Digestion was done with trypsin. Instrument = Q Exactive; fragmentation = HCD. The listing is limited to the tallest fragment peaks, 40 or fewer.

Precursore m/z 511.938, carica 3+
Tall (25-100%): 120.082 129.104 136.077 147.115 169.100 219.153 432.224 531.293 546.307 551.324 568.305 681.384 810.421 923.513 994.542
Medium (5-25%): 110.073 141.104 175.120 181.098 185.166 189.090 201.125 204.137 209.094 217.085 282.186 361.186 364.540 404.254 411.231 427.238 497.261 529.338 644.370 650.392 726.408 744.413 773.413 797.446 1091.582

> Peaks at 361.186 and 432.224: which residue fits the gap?
The separation is 71.038, consistent with alanine (A) at residue mass 71.037.

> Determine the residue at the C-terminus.
R (arginine).

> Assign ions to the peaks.
y4: 432.224
y5: 531.293
y1: 175.120
y3: 361.186
y7: 773.413
a2: 189.090
y6: 644.370
b2: 217.085
y3²⁺: 181.098

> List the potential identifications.
DTSATTALELVAGER, probability 99%

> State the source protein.
Structural maintenance of chromosomes protein 2 (SMC2, O95347), residues 534 to 548.

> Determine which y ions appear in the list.
y1, y3, y4, y5, y6 and y7.

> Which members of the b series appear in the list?
b2.